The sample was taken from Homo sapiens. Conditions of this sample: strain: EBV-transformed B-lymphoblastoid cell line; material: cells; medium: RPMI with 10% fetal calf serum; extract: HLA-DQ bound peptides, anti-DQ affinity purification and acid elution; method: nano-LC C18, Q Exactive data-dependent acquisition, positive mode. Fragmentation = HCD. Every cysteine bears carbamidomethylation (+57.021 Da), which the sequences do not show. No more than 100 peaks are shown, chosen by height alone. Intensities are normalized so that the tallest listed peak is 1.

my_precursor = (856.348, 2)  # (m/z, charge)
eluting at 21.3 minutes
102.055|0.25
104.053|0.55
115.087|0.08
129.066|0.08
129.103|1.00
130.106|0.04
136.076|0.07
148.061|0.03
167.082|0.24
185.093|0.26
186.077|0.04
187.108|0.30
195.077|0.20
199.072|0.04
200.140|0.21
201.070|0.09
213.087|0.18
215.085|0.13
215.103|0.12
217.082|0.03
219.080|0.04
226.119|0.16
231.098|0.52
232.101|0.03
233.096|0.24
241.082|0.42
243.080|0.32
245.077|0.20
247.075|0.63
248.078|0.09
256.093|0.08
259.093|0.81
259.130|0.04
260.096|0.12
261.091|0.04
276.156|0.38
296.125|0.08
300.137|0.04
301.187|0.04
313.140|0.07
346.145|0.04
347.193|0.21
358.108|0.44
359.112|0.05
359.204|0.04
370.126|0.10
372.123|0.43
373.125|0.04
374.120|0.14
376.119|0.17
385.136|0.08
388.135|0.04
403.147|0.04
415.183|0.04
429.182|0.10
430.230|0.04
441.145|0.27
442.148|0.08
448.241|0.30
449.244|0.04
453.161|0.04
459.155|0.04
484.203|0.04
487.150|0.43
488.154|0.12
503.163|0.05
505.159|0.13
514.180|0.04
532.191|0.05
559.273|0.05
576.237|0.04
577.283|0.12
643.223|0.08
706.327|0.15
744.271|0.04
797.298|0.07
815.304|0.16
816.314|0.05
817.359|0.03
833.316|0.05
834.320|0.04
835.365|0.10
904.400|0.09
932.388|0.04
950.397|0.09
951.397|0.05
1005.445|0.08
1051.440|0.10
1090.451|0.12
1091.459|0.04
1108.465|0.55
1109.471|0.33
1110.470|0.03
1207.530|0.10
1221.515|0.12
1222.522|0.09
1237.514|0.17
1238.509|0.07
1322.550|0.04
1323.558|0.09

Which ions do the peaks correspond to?
448.241,y4+
577.283,y5+
706.327,y6+
835.365,y7+
950.397,y8+
1051.440,y9+
1108.465,y10+
1207.530,y11+
1322.550,y12+
259.093,b2+
505.159,b4+
129.103,y1-H2O+
200.140,y2-H2O+
301.187,y3-H2O+
430.230,y4-H2O+
559.273,y5-H2O+
817.359,y7-H2O+
932.388,y8-H2O+
1090.451,y10-H2O+
241.082,b2-H2O+
372.123,b3-H2O+
487.150,b4-H2O+
102.055,a1+
231.098,a2+
346.145,int(MDV)
358.108,int(EMD-H2O)
370.126,int(EEE-H2O)
374.120,int(DEE)
376.119,int(EMD)
388.135,int(EEE)
403.147,int(GTDE)
503.163,int(DEEE)
104.053,imm. M
130.106,y1-H2O+ isotope
232.101,a2+ isotope
260.096,b2+ isotope
359.112,int(EMD-H2O) isotope
373.125,b3-H2O+ isotope
449.244,y4+ isotope
488.154,b4-H2O+ isotope
951.397,y8+ isotope
1091.459,y10-H2O+ isotope
1109.471,y10+ isotope
1110.470,y10+ 2nd isotope

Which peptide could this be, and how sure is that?
1) EEMDVGTDEEEETAK: 99%

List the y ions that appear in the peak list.
y4, y5, y6, y7, y8, y9, y10, y11 and y12.

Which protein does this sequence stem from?
Endoplasmin (HSP90B1, P14625), residues 780 to 794.

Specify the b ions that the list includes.
b2 and b4.

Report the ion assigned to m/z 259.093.
Assignment for m/z 259.093: b2+, i.e. the first 2 residues (EE), charge 1+.